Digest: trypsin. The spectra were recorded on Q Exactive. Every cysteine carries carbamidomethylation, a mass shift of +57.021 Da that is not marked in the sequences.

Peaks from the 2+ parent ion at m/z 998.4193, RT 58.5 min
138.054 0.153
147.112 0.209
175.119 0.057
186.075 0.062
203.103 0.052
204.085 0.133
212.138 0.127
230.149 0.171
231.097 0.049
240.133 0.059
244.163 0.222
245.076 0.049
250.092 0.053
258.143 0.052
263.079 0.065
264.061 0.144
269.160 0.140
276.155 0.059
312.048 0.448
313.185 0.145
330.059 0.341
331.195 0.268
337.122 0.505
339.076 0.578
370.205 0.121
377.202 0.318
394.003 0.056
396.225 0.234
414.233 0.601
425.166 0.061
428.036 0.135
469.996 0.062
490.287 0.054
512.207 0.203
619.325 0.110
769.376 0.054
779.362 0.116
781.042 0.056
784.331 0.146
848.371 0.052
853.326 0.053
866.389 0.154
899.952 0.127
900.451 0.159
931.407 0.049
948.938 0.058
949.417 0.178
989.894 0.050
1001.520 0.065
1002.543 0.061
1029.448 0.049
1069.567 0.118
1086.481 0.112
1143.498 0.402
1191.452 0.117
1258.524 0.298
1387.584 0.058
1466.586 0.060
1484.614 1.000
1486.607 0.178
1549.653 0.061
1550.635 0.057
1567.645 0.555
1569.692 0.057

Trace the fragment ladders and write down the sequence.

The precursor at m/z 998.4193 with charge 2+ has a neutral mass of 1994.824 Da.

y ions, from the C-terminus, starting at water plus a proton (19.018):
y1 147.112: +128.094 = K
y2 276.155: +129.043 = E
y3 377.202: +101.047 = T
y4 490.287: +113.085 = L/I
y5 619.325: +129.038 = E
y6 779.362: +160.037 = C(+57.02)
y7 866.389: +87.027 = S
y8 1029.448: +163.059 = Y
y9 1086.481: +57.033 = G
y10 1143.498: +57.017 = G
y11 1258.524: +115.026 = D
y12 1387.584: +129.060 = E
The whole peptide (MH+) lies 608.25 above the last y ion, matching a gap, not read here

b series from the N-terminal end, starting value H+ (1.007):
b2 203.103: +202.096 = a gap consistent with A + M, or T + T
b3 331.195: +128.092 = K
b4 512.207: +181.012 = T(+79.97)
b ion 853.326: +341.119 = a gap, not read here

Between the cleavages of b 512.207 and y 1387.584, by the precursor mass: 97.05 = P

From these steps alone: (202.096 Da)KT[Phospho]PEDGGYSCELTEK. Read L as L or I.

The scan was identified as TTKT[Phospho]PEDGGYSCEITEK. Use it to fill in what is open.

202.096 = TT (calculated 202.095)
Total: 1994.818 Da calculated, 1994.824 Da from the precursor.

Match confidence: 99%
Matched peaks: 147.11 y1, 276.16 y2, 377.20 y3, 490.29 y4, 619.33 y5, 779.36 y6, 866.39 y7, 1029.45 y8, 1086.48 y9, 1143.50 y10, 1258.52 y11, 1387.58 y12, 1484.61 y13, 203.10 b2, 331.20 b3, 512.21 b4, 853.33 b7, 258.14 y2-H2O, 848.37 y7-H2O, 1466.59 y13-H2O, 1567.65 y14-H3PO4, 784.33 y14-H3PO4^2, 313.19 b3-H2O, 414.23 b4-H3PO4, 949.42 parent-H3PO4^2, 989.89 parent-NH3^2, 212.14 internal TK-H2O, 230.15 internal TK, 231.10 internal TE, 245.08 internal ED